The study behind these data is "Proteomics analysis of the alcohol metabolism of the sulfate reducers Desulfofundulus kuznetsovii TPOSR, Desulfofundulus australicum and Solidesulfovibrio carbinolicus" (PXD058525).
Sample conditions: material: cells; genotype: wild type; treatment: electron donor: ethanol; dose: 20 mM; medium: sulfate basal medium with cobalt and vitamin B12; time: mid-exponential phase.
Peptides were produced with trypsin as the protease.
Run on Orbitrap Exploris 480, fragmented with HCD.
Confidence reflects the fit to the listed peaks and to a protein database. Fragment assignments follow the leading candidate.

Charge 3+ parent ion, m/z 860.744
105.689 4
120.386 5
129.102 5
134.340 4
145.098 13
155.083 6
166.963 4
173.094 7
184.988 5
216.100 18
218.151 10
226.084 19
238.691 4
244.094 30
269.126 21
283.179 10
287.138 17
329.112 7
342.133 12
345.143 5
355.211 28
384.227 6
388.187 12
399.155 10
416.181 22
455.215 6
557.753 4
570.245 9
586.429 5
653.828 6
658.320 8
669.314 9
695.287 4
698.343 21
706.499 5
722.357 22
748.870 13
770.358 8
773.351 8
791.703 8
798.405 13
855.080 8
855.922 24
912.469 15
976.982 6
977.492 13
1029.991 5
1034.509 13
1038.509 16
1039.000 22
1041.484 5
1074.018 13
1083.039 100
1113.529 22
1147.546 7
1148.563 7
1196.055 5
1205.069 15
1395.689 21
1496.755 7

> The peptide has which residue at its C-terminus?
A (alanine).

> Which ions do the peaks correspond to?
218.151: y2 +KA; 355.211: y3 +H; 658.320: y6 +STD; 773.351: y7 +D; 1113.529: y10 +PKD; 1395.689: y13 +PGK; 698.343: y13++; 1496.755: y14 +T; 748.870: y14++; 798.405: y15++ +V; 855.922: y16++ +D; 912.469: y17++ +I; 976.982: y18++ +E; 1034.509: y19++ +D; 1083.039: y20++ +P; 1147.546: y21++ +E; 173.094: b2 +AT; 287.138: b3 +N; 416.181: b4 +E; 1074.018: y20-H2O++; 1196.055: y22-NH3++; 155.083: b2-H2O; 269.126: b3-H2O; 399.155: b4-NH3; 145.098: a2; 388.187: a4; 855.080: precursor-NH3+++; 216.100: int TN; 226.084: int NE-H2O; 244.094: int NE; 283.179: int PGK; 342.133: int EPD; 345.143: int TNE; 384.227: int TPGK; 455.215: int PDEI; 570.245: int PDEID; 669.314: int PDEIDV; 977.492: y18++ isotope

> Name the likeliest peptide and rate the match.
ATNEPDEIDVTPGKPKDDSTDHKA
ID confidence: 99%

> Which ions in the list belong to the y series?
y2, y3, y6, y7, y10, y13, y14, y15, y16, y17, y18, y19, y20 and y21.

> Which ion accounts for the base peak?
That's y20++ at m/z 1083.039, in other words the last 20 residues (PDEIDVTPGKPKDDSTDHKA), charge 2+.